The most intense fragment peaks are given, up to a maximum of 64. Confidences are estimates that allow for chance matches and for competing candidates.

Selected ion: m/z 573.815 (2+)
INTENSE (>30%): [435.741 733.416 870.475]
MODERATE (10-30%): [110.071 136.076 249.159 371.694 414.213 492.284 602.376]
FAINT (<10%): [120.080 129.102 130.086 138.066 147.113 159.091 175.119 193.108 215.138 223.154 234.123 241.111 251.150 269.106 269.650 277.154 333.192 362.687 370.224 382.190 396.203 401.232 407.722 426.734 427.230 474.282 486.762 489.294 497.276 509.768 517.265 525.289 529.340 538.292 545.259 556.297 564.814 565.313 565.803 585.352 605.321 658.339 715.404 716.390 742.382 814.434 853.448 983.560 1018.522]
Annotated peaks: 110.071 [immonium H] | 129.102 [y(1)-H2O] | 130.086 [y(1)-NH3] | 136.076 [immonium Y] | 147.113 [y(1)] | 159.091 [immonium W] | 223.154 [internal LH-CO] | 241.111 [internal HM-CO] | 249.159 [a(2)] | 251.150 [internal LH] | 269.106 [internal HM] | 277.154 [b(2)] | 333.192 [y(2)] | 382.190 [internal LHM] | 396.203 [b(3)-H2O] | 401.232 [internal MLR] | 407.722 [b(6)++] | 414.213 [b(3)] | 427.230 [y(6)-NH3++] | 435.741 [y(6)++] | 489.294 [y(3)] | 492.284 [y(7)++] | 538.292 [internal HMLR] | 545.259 [b(4)] | 564.814 [prec-H2O++] | 565.313 [prec-H2O++ isotope] | 585.352 [y(4)-NH3] | 602.376 [y(4)] | 658.339 [b(5)] | 716.390 [y(5)-NH3] | 733.416 [y(5)] | 814.434 [b(6)] | 853.448 [y(6)-NH3] | 870.475 [y(6)] | 983.560 [y(7)]
Best candidate: YLHMLRWK
Assignment confidence: 99%
Formula: C55H83N15O10S
Intensity explained: 82%
Cleavages seen: 7 of 7
Precursor neutral mass: 1145.615 Da
Order not shown by the fragments: none

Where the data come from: Sample details: run type: standard. The fragments were produced by HCD. The sample consists of synthetic peptides.